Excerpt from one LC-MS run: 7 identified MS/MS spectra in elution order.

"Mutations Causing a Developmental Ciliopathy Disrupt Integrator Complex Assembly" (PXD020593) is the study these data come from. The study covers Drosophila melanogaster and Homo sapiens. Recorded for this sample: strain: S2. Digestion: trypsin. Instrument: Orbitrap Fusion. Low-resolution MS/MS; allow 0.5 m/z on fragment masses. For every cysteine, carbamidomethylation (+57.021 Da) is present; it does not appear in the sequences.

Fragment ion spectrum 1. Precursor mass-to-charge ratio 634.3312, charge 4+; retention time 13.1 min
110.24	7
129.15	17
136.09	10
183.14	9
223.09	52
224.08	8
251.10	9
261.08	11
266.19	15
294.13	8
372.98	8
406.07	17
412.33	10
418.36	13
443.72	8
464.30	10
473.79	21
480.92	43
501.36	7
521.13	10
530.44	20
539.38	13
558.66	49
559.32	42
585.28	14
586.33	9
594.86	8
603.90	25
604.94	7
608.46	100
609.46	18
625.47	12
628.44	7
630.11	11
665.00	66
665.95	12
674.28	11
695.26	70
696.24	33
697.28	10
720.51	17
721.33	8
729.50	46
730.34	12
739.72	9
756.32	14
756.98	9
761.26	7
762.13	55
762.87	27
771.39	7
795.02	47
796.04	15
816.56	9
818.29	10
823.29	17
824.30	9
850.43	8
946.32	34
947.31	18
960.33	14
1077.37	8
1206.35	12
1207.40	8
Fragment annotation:
695.26 → y6
823.29 → y7 +K
412.33 → y7^2
960.33 → y8 +H
558.66 → y10^2 +GV
608.46 → y11^2 +V
406.07 → y11^3
665.00 → y12^2 +I
443.72 → y12^3
729.50 → y13^2 +E
795.02 → y14^2 +M
762.13 → y21^3
816.56 → y22^3 +Y
251.10 → b2 +SY
464.30 → b4 +GR
674.28 → b6 +PI
761.26 → b7 +S
818.29 → b8 +G
946.32 → b9 +Q
473.79 → b9^2
1077.37 → b10 +M
539.38 → b10^2
1206.35 → b11 +E
603.90 → b11^2
720.51 → y13-H2O^2
594.86 → b11-H2O^2
223.09 → a2
530.44 → y14^3 or y9^2
630.11 → precursor-H2O^4
136.09 → imm. Y
696.24 → y6 iso1
824.30 → y7 iso1
947.31 → b9 iso1
1207.40 → b11 iso1
Call: SYGRPISGQMEIVGVHKPQHGTR, 99%

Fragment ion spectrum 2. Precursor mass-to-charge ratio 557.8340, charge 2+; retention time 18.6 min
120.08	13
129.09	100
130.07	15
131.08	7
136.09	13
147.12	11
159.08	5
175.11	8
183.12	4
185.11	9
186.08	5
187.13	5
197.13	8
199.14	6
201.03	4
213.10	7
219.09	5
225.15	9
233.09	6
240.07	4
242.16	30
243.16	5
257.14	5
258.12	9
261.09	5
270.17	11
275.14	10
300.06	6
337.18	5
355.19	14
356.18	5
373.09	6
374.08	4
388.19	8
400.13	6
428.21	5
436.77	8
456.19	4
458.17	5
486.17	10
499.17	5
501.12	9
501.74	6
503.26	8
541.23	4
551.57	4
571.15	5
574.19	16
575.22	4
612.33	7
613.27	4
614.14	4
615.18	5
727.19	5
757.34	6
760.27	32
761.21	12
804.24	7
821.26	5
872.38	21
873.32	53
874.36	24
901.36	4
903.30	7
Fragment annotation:
147.12 → y1 +K
275.14 → y2 +Q
388.19 → y3 +I
503.26 → y4 +D
574.19 → y5 +A
760.27 → y6 +W
873.32 → y7 +I
242.16 → b2 +LK
355.19 → b3 +I
541.23 → b4 +W
612.33 → b5 +A
129.09 → y1-H2O
257.14 → y2-H2O
258.12 → y2-NH3
486.17 → y4-NH3
225.15 → b2-NH3
337.18 → b3-H2O
159.08 → imm. W
356.18 → b3 iso1
575.22 → y5 iso1
761.21 → y6 iso1
874.36 → y7 iso1
Call: LKIWADIQK, 99%

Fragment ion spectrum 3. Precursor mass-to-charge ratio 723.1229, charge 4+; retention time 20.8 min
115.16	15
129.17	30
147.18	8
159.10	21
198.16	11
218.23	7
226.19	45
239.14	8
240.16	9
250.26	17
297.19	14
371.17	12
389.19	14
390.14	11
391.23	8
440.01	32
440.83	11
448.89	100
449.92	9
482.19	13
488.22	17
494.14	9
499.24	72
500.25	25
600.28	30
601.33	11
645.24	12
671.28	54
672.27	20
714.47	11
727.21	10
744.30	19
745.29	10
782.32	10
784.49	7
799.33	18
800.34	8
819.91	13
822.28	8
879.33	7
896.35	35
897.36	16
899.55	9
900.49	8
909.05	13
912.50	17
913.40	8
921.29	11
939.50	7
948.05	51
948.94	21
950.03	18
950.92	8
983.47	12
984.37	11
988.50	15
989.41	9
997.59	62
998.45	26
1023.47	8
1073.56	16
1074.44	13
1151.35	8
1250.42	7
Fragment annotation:
499.24 → y4
250.26 → y4^2
600.28 → y5 +T
671.28 → y6 +A
799.33 → y7 +Q
896.35 → y8 +P
448.89 → y8^2
909.05 → y17^2
921.29 → y25^3
129.17 → b2^2 +KQ
482.19 → b4 +PQ
645.24 → b5 +Y
744.30 → b6 +V
912.50 → b16^2
948.05 → b17^2 +A
997.59 → b18^2 +V
782.32 → y7-NH3
879.33 → y8-NH3
239.14 → b2-H2O
727.21 → b6-NH3
988.50 → b18-H2O^2
1073.56 → y20^2 or b9
500.25 → y4 iso1
601.33 → y5 iso1
672.27 → y6 iso1
745.29 → b6 iso1
800.34 → y7 iso1
897.36 → y8 iso1
Call: KQPQYVPTMPNSSHLDAVPQATPINR, 99%

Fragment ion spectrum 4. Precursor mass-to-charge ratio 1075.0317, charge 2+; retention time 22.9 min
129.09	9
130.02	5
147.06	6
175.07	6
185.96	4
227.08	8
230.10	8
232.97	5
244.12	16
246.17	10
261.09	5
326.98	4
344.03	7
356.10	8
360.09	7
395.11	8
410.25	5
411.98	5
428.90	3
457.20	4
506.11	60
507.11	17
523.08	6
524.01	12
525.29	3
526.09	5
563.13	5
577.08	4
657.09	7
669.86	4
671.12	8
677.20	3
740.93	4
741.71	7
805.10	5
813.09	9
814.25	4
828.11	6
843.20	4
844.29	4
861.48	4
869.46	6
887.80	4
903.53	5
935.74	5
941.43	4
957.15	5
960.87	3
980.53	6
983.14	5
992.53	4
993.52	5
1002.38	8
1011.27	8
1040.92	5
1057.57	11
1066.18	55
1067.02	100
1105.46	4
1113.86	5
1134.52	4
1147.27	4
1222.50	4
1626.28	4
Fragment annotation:
147.06 → y1 +K
246.17 → y2 +V
506.11 → y4 +PY
805.10 → y13^2
869.46 → y14^2 +E
1011.27 → y17^2 +GPE
185.96 → b2 +QG
411.98 → b4 +PE
129.09 → y1-H2O
395.11 → b4-NH3
523.08 → b5-H2O
524.01 → b5-NH3
671.12 → b6-NH3
1066.18 → precursor-H2O^2
507.11 → y4 iso1
Call: QGPEEFIQSNIREDPYVK, 90%

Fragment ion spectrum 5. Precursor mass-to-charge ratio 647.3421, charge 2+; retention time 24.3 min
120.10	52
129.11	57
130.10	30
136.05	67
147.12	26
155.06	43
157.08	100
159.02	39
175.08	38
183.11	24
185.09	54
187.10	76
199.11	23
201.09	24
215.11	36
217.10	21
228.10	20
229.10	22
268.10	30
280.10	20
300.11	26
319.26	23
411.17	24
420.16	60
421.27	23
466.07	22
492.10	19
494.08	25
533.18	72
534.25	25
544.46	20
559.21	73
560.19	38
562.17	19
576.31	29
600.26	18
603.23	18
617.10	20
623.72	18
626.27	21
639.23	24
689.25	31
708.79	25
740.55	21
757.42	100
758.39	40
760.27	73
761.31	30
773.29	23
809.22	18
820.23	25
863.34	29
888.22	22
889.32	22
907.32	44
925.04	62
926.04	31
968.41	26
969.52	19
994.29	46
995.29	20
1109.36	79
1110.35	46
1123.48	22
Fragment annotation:
175.08 → y1 +R
319.26 → y3 +SG
420.16 → y4 +T
533.18 → y5 +I
760.27 → y7 +NI
907.32 → y8 +F
994.29 → y9 +S
1109.36 → y10 +D
185.09 → b2 +AI
300.11 → b3 +D
157.08 → a2 or y1-H2O
120.10 → imm. F
421.27 → y4 iso1
995.29 → y9 iso1
1110.35 → y10 iso1
Call: AIDSFNIITSGR, 99%

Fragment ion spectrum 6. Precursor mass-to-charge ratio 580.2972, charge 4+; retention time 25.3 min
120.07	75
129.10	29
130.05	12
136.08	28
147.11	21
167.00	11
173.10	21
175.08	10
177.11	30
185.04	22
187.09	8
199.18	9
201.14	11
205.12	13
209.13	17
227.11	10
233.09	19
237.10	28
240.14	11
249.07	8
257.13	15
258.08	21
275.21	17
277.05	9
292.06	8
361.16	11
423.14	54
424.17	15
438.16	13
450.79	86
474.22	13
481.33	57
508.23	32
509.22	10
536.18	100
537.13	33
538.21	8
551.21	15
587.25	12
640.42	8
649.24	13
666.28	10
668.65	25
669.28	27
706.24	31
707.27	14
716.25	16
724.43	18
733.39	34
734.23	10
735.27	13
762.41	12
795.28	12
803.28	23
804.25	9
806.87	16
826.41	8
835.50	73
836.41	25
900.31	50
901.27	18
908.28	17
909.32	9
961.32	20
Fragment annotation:
147.11 → y1 +K
275.21 → y2 +Q
438.16 → y3 +Y
551.21 → y4 +L
666.28 → y5 +D
795.28 → y6 +E
908.28 → y7 +L
640.42 → y10^2 +NEK
669.28 → y11^2 +G
733.39 → y12^2 +E
806.87 → y13^2 +F
835.50 → y14^2 +G
237.10 → b2 +HV
423.14 → b4 +AD
536.18 → b5 +I
762.41 → b14^2
129.10 → y1-H2O
257.13 → y2-H2O
258.08 → y2-NH3
209.13 → a2
508.23 → a5 or b14^3
649.24 → b6 or y5-NH3
706.24 → b13^2 or b7
120.07 → imm. F
136.08 → imm. Y
424.17 → b4 iso1
537.13 → b5 iso1
909.32 → y7 iso1
Call: HVADILGFEGNEKLEDLYQK, 99%

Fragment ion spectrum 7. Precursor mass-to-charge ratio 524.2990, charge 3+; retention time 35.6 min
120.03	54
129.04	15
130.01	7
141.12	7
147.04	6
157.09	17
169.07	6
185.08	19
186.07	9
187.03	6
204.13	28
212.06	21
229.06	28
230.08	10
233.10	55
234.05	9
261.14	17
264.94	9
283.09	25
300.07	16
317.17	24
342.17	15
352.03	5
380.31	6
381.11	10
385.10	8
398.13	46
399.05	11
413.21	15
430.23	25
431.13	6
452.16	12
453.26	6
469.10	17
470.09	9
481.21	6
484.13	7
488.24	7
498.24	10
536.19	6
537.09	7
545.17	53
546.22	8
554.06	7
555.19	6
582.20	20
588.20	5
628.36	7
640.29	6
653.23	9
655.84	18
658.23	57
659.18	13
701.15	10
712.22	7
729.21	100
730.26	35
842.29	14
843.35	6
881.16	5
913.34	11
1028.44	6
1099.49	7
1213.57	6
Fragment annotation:
147.04 → y1 +K
204.13 → y2 +G
317.17 → y3 +L
430.23 → y4 +L
545.17 → y5 +D
1028.44 → y10
1099.49 → y11 +A
1213.57 → y12 +N
655.84 → y13^2 +P
261.14 → b2 +LF
129.04 → y1-H2O
300.07 → y3-NH3
233.10 → a2
658.23 → y6 or b6
842.29 → b8 or y8
913.34 → b9 or y9
120.03 → imm. F
431.13 → y4 iso1
546.22 → y5 iso1
Call: LFPNADALALDLLGK, 99%